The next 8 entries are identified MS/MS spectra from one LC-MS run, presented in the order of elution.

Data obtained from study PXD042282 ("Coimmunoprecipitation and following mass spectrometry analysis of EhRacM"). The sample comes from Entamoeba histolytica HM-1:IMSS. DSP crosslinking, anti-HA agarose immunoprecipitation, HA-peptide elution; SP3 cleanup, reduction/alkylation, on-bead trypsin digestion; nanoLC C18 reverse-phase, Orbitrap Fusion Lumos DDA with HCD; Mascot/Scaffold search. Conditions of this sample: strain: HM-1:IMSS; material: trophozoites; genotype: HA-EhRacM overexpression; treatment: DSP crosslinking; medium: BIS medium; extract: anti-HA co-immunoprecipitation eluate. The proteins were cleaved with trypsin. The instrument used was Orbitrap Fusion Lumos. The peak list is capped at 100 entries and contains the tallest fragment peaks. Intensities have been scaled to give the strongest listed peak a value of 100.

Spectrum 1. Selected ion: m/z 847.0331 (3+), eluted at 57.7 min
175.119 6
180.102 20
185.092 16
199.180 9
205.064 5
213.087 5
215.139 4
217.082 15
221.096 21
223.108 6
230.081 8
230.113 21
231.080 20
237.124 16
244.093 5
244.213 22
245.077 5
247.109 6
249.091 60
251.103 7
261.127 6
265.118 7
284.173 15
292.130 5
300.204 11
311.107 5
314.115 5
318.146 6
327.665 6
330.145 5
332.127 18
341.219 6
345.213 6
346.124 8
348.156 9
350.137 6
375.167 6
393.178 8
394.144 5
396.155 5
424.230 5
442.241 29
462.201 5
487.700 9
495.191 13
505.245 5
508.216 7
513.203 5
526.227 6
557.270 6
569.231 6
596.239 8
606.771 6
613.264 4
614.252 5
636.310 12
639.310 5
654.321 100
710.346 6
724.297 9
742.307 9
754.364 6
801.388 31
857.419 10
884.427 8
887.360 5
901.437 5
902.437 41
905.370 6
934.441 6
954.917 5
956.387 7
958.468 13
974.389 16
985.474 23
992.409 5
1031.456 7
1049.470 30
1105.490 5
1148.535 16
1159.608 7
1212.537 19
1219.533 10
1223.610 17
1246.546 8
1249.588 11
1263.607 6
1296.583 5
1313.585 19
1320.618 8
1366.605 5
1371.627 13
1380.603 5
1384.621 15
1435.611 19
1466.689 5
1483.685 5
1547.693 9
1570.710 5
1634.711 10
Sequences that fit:
1. M[Oxidation]TTYTQYSYATYM[Oxidation]TFPDGTHK, probability 0.99
Taxon: Entamoeba histolytica; Precursor neutral mass: 2538.077 Da
Ion assignments: 284.17 = y2+ +HK, 442.24 = y4+ +GT, 557.27 = y5+ +D, 654.32 = y6+ +P, 327.67 = y6++, 801.39 = y7+ +F, 902.44 = y8+ +T, 1049.47 = y9+ +M[Oxidation], 1212.54 = y10+ +Y, 606.77 = y10++, 1313.59 = y11+ +T, 1384.62 = y12+ +A, 1547.69 = y13+ +Y, 1634.71 = y14+ +S, 249.09 = b2+ +M[Oxidation]T, 350.14 = b3+ +T, 513.20 = b4+ +Y, 614.25 = b5+ +T, 742.31 = b6+ +Q, 905.37 = b7+ +Y, 992.41 = b8+ +S, 424.23 = y4-H2O+, 636.31 = y6-H2O+, 884.43 = y8-H2O+, 985.47 = y9-CH4SO+, 1031.46 = y9-H2O+, 1148.54 = y10-CH4SO+, 1249.59 = y11-CH4SO+, 1320.62 = y12-CH4SO+, 1366.61 = y12-H2O+, 1483.69 = y13-CH4SO+, 1570.71 = y14-CH4SO+, 954.92 = y16-NH3++, 185.09 = b2-CH4SO+, 231.08 = b2-H2O+, 332.13 = b3-H2O+, 495.19 = b4-H2O+, 596.24 = b5-H2O+, 724.30 = b6-H2O+, 887.36 = b7-H2O+, 974.39 = b8-H2O+, 221.10 = a2+, 213.09 = int(PD), 223.11 = int(YS-CO), 230.11 = int(TQ), 237.12 = int(TY-CO), 247.11 = int(TY-H2O), 251.10 = int(YS), 265.12 = int(TY), 292.13 = int(QY), 311.11 = int(YM[Oxidation]), 375.17 = int(YTQ-H2O), 393.18 = int(YTQ), 508.22 = int(PDGTH)

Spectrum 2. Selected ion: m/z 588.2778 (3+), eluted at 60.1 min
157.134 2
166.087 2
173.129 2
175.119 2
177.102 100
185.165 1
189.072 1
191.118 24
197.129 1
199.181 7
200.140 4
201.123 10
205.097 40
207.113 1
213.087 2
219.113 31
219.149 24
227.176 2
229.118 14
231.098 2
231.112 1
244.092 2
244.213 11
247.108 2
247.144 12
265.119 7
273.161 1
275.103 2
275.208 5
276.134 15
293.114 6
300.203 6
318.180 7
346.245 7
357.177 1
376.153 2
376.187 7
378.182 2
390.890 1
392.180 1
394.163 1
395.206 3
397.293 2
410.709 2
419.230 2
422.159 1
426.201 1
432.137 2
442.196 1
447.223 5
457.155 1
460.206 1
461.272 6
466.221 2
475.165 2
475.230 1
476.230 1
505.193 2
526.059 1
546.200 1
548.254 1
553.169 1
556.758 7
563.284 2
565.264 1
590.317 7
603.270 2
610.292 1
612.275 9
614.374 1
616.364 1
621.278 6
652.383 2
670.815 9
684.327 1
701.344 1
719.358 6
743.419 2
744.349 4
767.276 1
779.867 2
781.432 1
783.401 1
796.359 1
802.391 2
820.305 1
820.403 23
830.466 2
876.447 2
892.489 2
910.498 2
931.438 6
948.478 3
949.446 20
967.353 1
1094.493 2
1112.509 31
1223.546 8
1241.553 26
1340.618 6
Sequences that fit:
1. GFAFVEYETEEDAKK, probability 0.99
Taxon: Entamoeba histolytica; Precursor neutral mass: 1761.812 Da
Ion assignments: 275.21 = y2+ +KK, 346.25 = y3+ +A, 461.27 = y4+ +D, 590.32 = y5+ +E, 719.36 = y6+ +E, 820.40 = y7+ +T, 410.71 = y7++, 949.45 = y8+ +E, 475.23 = y8++, 1112.51 = y9+ +Y, 556.76 = y9++, 1241.55 = y10+ +E, 621.28 = y10++, 1340.62 = y11+ +V, 670.82 = y11++, 744.35 = y12++ +F, 779.87 = y13++ +A, 205.10 = b2+ +GF, 276.13 = b3+ +A, 701.34 = y6-H2O+, 802.39 = y7-H2O+, 931.44 = y8-H2O+, 466.22 = y8-H2O++, 1094.49 = y9-H2O+, 1223.55 = y10-H2O+, 612.28 = y10-H2O++, 796.36 = b7-H2O+, 177.10 = a2+, 191.12 = int(FA-CO), 200.14 = int(AK), 201.12 = int(VE-CO), 213.09 = int(ET-H2O), 219.11 = int(FA), 219.15 = int(FV-CO), 229.12 = int(VE), 231.10 = int(ET), 247.14 = int(FV), 265.12 = int(EY-CO), 275.10 = int(EY-H2O), 293.11 = int(EY), 318.18 = int(AFV), 376.15 = int(YET-H2O), 376.19 = int(FVE), 392.18 = int(VEY), 394.16 = int(YET), 447.22 = int(AFVE), 475.17 = int(TEED)

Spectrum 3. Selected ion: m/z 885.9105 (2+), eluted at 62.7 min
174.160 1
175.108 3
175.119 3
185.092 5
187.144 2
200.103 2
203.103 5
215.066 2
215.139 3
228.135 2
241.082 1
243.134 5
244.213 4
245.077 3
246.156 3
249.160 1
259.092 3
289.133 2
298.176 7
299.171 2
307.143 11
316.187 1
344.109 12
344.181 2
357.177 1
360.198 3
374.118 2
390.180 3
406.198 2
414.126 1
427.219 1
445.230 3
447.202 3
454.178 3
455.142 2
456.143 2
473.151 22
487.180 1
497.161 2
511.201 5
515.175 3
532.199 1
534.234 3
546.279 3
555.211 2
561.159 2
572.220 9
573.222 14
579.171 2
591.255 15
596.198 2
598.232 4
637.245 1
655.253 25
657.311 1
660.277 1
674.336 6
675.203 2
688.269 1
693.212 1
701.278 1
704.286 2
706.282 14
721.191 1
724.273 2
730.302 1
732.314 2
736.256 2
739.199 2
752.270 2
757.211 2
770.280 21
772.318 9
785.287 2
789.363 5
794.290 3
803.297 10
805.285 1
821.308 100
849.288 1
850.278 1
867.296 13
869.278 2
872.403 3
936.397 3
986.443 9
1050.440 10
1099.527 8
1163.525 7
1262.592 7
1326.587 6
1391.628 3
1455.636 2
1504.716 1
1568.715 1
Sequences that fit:
1. TTLEYLNM[Oxidation]DQWNAR, probability 0.99
Taxon: Entamoeba histolytica; Precursor neutral mass: 1769.806 Da
Ion assignments: 175.12 = y1+ +R, 246.16 = y2+ +A, 360.20 = y3+ +N, 546.28 = y4+ +W, 674.34 = y5+ +Q, 789.36 = y6+ +D, 936.40 = y7+ +M[Oxidation], 1050.44 = y8+ +N, 1163.53 = y9+ +L, 1326.59 = y10+ +Y, 1455.64 = y11+ +E, 1568.72 = y12+ +L, 203.10 = b2+ +TT, 316.19 = b3+ +L, 445.23 = b4+ +E, 657.31 = y5-NH3+, 872.40 = y7-CH4SO+, 986.44 = y8-CH4SO+, 1099.53 = y9-CH4SO+, 1262.59 = y10-CH4SO+, 1391.63 = y11-CH4SO+, 1504.72 = y12-CH4SO+, 185.09 = b2-H2O+, 298.18 = b3-H2O+, 427.22 = b4-H2O+, 175.11 = a2+

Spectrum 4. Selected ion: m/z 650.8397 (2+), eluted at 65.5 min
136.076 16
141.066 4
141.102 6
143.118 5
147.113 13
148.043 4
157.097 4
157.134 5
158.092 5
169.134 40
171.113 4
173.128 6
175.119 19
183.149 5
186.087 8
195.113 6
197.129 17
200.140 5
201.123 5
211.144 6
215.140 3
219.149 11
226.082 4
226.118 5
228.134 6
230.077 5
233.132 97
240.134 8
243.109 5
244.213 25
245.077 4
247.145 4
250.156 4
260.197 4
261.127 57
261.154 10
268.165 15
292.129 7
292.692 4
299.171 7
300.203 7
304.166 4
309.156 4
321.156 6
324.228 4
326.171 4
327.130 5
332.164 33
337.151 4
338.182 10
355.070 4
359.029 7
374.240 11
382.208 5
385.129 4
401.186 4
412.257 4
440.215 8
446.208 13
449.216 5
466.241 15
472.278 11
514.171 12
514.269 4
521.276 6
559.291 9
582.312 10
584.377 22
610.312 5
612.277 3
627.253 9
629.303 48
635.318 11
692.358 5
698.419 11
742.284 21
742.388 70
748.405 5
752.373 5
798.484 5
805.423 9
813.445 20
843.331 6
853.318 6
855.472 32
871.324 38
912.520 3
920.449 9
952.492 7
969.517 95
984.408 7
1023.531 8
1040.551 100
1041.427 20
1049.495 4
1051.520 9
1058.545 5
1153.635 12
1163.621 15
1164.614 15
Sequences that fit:
1. M[Oxidation]LANILYQYR, probability 0.99
Taxon: Entamoeba histolytica; Precursor neutral mass: 1299.665 Da
Ion assignments: 175.12 = y1+ +R, 338.18 = y2+ +Y, 466.24 = y3+ +Q, 629.30 = y4+ +Y, 742.39 = y5+ +L, 855.47 = y6+ +I, 969.52 = y7+ +N, 1040.55 = y8+ +A, 1153.64 = y9+ +L, 261.13 = b2+ +M[Oxidation]L, 332.16 = b3+ +A, 446.21 = b4+ +N, 559.29 = b5+ +I, 158.09 = y1-NH3+, 321.16 = y2-NH3+, 449.22 = y3-NH3+, 612.28 = y4-NH3+, 952.49 = y7-NH3+, 1023.53 = y8-NH3+, 197.13 = b2-CH4SO+, 268.17 = b3-CH4SO+, 382.21 = b4-CH4SO+, 233.13 = a2+, 304.17 = a3+, 186.09 = int(AN), 200.14 = int(NI-CO), 228.13 = int(NI), 292.13 = int(YQ), 299.17 = int(LAN), 412.26 = int(LANI), 136.08 = imm Y

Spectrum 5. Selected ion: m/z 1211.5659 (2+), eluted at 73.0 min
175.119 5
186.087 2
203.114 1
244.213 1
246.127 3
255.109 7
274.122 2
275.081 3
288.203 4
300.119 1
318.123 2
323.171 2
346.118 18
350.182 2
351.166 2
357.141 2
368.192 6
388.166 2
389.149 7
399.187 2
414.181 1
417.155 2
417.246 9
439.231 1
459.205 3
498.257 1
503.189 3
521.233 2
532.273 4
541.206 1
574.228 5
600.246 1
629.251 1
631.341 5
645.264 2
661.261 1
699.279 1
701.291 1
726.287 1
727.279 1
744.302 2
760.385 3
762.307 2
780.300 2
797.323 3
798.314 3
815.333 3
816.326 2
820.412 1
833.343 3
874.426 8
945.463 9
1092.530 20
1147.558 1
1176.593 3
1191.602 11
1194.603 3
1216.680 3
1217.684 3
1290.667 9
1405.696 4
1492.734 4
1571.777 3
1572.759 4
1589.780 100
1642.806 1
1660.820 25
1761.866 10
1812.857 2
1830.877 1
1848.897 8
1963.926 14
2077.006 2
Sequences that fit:
1. ANC[Carbamidomethyl]IDSTAPSDVVFANEVDELR, probability 0.99
Taxon: Entamoeba histolytica; Precursor neutral mass: 2421.117 Da
Ion assignments: 175.12 = y1+ +R, 288.20 = y2+ +L, 417.25 = y3+ +E, 532.27 = y4+ +D, 631.34 = y5+ +V, 760.39 = y6+ +E, 874.43 = y7+ +N, 945.46 = y8+ +A, 1092.53 = y9+ +F, 1191.60 = y10+ +V, 1290.67 = y11+ +V, 1405.70 = y12+ +D, 1492.73 = y13+ +S, 1589.78 = y14+ +P, 1660.82 = y15+ +A, 1761.87 = y16+ +T, 1848.90 = y17+ +S, 1963.93 = y18+ +D, 2077.01 = y19+ +I, 186.09 = b2+ +AN, 346.12 = b3+ +C[Carbamidomethyl], 459.21 = b4+ +I, 574.23 = b5+ +D, 661.26 = b6+ +S, 762.31 = b7+ +T, 833.34 = b8+ +A, 1571.78 = y14-H2O+, 1572.76 = y14-NH3+, 1642.81 = y15-H2O+, 1830.88 = y17-H2O+, 744.30 = b7-H2O+, 815.33 = b8-H2O+, 816.33 = b8-NH3+, 318.12 = a3+, 246.13 = int(C[Carbamidomethyl]I-CO), 274.12 = int(C[Carbamidomethyl]I), 275.08 = int(NC[Carbamidomethyl]), 300.12 = int(PSD), 388.17 = int(NC[Carbamidomethyl]I), 389.15 = int(C[Carbamidomethyl]ID), 399.19 = int(PSDV), 498.26 = int(PSDVV), 503.19 = int(NC[Carbamidomethyl]ID)

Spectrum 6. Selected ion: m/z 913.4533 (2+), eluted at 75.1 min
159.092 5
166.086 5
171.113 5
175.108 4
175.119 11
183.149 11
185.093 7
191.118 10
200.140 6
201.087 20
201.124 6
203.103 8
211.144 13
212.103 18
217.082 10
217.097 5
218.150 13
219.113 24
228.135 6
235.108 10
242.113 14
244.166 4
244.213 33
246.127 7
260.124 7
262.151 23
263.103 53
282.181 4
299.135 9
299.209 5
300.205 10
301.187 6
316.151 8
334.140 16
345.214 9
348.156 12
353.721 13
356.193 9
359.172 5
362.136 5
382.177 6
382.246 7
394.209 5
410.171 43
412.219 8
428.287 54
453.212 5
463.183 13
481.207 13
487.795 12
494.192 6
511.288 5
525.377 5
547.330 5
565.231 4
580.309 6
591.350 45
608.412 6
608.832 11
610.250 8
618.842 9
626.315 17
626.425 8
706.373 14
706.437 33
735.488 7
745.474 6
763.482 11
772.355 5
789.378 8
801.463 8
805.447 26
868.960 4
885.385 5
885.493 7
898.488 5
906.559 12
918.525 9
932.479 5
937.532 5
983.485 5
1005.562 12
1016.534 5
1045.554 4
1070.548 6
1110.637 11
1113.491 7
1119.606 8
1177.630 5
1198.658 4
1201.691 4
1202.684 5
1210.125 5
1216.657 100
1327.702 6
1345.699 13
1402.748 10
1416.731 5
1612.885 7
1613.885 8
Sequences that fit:
1. FDFAEPNSIVDYPIAK, probability 0.99
Taxon: Entamoeba histolytica; Precursor neutral mass: 1824.892 Da
Ion assignments: 218.15 = y2+ +AK, 428.29 = y4+ +PI, 591.35 = y5+ +Y, 706.37 = y6+ +D, 805.45 = y7+ +V, 918.53 = y8+ +I, 1005.56 = y9+ +S, 1119.61 = y10+ +N, 1216.66 = y11+ +P, 608.83 = y11++, 1345.70 = y12+ +E, 1416.73 = y13+ +A, 263.10 = b2+ +FD, 410.17 = b3+ +F, 481.21 = b4+ +A, 610.25 = b5+ +E, 200.14 = y2-H2O+, 201.12 = y2-NH3+, 235.11 = a2+, 382.18 = a3+, 453.21 = a4+, 282.18 = int(PIA), 299.14 = int(PNS), 334.14 = int(DFA), 348.16 = int(FAE), 412.22 = int(PNSI), 463.18 = int(DFAE), 511.29 = int(PNSIV), 626.32 = int(PNSIVD)

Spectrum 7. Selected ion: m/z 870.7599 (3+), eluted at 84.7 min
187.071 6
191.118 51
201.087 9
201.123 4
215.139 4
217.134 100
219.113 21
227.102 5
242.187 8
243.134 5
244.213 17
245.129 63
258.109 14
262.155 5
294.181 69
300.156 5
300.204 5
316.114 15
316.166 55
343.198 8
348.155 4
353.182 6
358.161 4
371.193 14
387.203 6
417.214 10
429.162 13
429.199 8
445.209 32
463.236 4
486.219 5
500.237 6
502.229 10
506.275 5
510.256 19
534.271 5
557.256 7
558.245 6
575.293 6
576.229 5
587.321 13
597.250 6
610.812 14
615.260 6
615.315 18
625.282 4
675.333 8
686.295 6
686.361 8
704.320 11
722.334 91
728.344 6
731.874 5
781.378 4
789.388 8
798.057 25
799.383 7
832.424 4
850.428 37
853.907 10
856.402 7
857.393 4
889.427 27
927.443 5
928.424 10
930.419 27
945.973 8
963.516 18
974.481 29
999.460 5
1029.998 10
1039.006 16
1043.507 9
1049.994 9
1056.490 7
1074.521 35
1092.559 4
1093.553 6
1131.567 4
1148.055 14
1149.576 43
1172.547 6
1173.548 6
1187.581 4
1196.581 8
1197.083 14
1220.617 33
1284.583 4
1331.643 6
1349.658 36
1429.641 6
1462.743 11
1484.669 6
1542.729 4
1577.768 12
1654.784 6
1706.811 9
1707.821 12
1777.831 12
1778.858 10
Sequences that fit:
1. AFPFAEGLAEDIEAGEIKPDTDFK, probability 0.99
Precursor neutral mass: 2609.258 Da
Ion assignments: 294.18 = y2+ +FK, 510.26 = y4+ +TD, 625.28 = y5+ +D, 722.33 = y6+ +P, 850.43 = y7+ +K, 963.52 = y8+ +I, 1092.56 = y9+ +E, 1149.58 = y10+ +G, 575.29 = y10++, 1220.62 = y11+ +A, 610.81 = y11++, 1349.66 = y12+ +E, 675.33 = y12++, 1462.74 = y13+ +I, 731.87 = y13++, 1577.77 = y14+ +D, 789.39 = y14++, 1706.81 = y15+ +E, 853.91 = y15++, 889.43 = y16++ +A, 945.97 = y17++ +L, 974.48 = y18++ +G, 1039.01 = y19++ +E, 1074.52 = y20++ +A, 1148.06 = y21++ +F, 1196.58 = y22++ +P, 798.06 = y22+++, 219.11 = b2+ +AF, 316.17 = b3+ +P, 463.24 = b4+ +F, 534.27 = b5+ +A, 704.32 = y6-H2O+, 832.42 = y7-H2O+, 1131.57 = y10-H2O+, 1331.64 = y12-H2O+, 1030.00 = y19-H2O++, 1187.58 = y22-H2O++, 191.12 = a2+, 506.28 = a5+, 187.07 = int(EG), 201.09 = int(AE), 215.14 = int(IE-CO), 217.13 = int(FP-CO), 242.19 = int(IK), 243.13 = int(IE), 245.13 = int(FP), 258.11 = int(AEG), 300.16 = int(EGL), 316.11 = int(AED), 348.16 = int(FAE), 358.16 = int(EDI), 371.19 = int(AEGL), 429.16 = int(PDTD), 429.20 = int(LAED), 445.21 = int(PFAE), 502.23 = int(PFAEG), 576.23 = int(PDTDF), 615.32 = int(PFAEGL), 1197.08 = y22++ isotope, 1707.82 = y15+ isotope

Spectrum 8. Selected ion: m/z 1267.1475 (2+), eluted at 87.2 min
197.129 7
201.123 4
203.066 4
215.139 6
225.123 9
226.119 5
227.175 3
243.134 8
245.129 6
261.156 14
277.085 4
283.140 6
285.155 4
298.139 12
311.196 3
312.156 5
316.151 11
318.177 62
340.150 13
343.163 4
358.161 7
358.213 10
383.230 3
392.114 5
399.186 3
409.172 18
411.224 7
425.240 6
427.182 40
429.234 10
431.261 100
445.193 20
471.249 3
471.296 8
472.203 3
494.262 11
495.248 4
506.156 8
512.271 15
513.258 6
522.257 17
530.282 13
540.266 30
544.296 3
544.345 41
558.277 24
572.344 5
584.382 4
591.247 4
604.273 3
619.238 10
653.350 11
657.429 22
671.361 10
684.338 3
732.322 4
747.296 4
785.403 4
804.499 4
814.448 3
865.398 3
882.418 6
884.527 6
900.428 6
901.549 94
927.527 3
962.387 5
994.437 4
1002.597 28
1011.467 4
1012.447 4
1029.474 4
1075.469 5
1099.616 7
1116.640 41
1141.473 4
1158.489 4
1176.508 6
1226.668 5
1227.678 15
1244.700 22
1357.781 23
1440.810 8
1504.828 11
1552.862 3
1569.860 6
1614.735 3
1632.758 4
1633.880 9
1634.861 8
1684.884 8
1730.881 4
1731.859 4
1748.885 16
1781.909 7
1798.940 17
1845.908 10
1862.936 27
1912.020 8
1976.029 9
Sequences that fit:
1. ELDSLLNDEM[Oxidation]LQNTPFLILGNK, probability 0.99
Precursor neutral mass: 2532.280 Da
Ion assignments: 261.16 = y2+ +NK, 318.18 = y3+ +G, 431.26 = y4+ +L, 544.35 = y5+ +I, 657.43 = y6+ +L, 804.50 = y7+ +F, 901.55 = y8+ +P, 1002.60 = y9+ +T, 1116.64 = y10+ +N, 1244.70 = y11+ +Q, 1357.78 = y12+ +L, 1504.83 = y13+ +M[Oxidation], 1748.89 = y15+ +DE, 1862.94 = y16+ +N, 1976.03 = y17+ +L, 243.13 = b2+ +EL, 358.16 = b3+ +D, 445.19 = b4+ +S, 558.28 = b5+ +L, 671.36 = b6+ +L, 785.40 = b7+ +N, 900.43 = b8+ +D, 1029.47 = b9+ +E, 1176.51 = b10+ +M[Oxidation], 884.53 = y8-NH3+, 1099.62 = y10-NH3+, 1227.68 = y11-NH3+, 1569.86 = y14-CH4SO+, 1684.88 = y15-CH4SO+, 1730.88 = y15-H2O+, 1731.86 = y15-NH3+, 1798.94 = y16-CH4SO+, 1845.91 = y16-NH3+, 1912.02 = y17-CH4SO+, 225.12 = b2-H2O+, 340.15 = b3-H2O+, 427.18 = b4-H2O+, 540.27 = b5-H2O+, 653.35 = b6-H2O+, 882.42 = b8-H2O+, 1011.47 = b9-H2O+, 1012.45 = b9-NH3+, 1158.49 = b10-H2O+, 1614.74 = b14-H2O+, 215.14 = a2+, 530.28 = a5+, 201.12 = int(SL), 203.07 = int(DS), 227.18 = int(LL), 245.13 = int(PF), 277.09 = int(EM[Oxidation]), 285.16 = int(LGN), 298.14 = int(LDS-H2O), 316.15 = int(LDS), 343.16 = int(LND), 358.21 = int(PFL), 392.11 = int(DEM[Oxidation]), 429.23 = int(LDSL), 471.30 = int(PFLI), 472.20 = int(LNDE), 506.16 = int(NDEM[Oxidation]), 584.38 = int(PFLIL)